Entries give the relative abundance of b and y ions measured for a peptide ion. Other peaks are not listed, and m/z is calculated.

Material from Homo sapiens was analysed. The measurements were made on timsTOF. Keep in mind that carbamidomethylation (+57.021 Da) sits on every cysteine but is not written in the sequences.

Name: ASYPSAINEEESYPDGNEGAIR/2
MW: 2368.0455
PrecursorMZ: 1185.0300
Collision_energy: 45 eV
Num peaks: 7
577.2617 42 b6
690.3457 100 b7
928.4483 63 y9
933.4312 68 b9
1178.5437 50 y11
1278.5485 77 b12
1441.6118 64 b13

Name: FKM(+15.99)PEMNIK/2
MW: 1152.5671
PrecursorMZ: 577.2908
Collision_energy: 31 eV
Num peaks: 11
276.1707 50 b2
374.2398 43 y3
423.2061 63 b3
505.2803 36 y4
520.2588 51 b4
634.3229 37 y5
731.3756 46 y6
780.3419 31 b6
878.4110 100 y7
894.3848 23 b7
1007.4689 26 b8

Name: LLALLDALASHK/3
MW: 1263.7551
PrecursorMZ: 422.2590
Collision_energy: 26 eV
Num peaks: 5
298.2125 74 b3
442.2408 71 y4
626.3621 90 y6
741.3890 100 y7
854.4730 74 y8

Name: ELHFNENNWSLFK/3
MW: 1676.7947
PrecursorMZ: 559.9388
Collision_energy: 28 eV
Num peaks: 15
294.1812 25 y2
380.1928 53 b3
407.2653 14 y3
442.6985 87 b7^2
494.2973 23 y4
499.7199 34 b8^2
527.2612 22 b4
641.3042 20 b5
680.3766 100 y5
692.8176 44 b11^2
770.3468 29 b6
794.4196 81 y6
884.3897 46 b7
908.4625 37 y7
998.4326 24 b8

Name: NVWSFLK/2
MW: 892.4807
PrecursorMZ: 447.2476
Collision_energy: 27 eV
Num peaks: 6
260.1969 22 y2
407.2653 8 y3
487.2299 16 b4
494.2973 69 y4
680.3766 100 y5
779.4450 18 y6

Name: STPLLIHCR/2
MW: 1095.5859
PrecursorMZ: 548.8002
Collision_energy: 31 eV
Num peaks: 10
286.1397 6 b3
335.1496 9 y2
399.2238 7 b4
472.2085 64 y3
512.3079 6 b5
585.2926 81 y4
625.3920 4 b6
698.3766 100 y5
811.4607 36 y6
908.5135 76 y7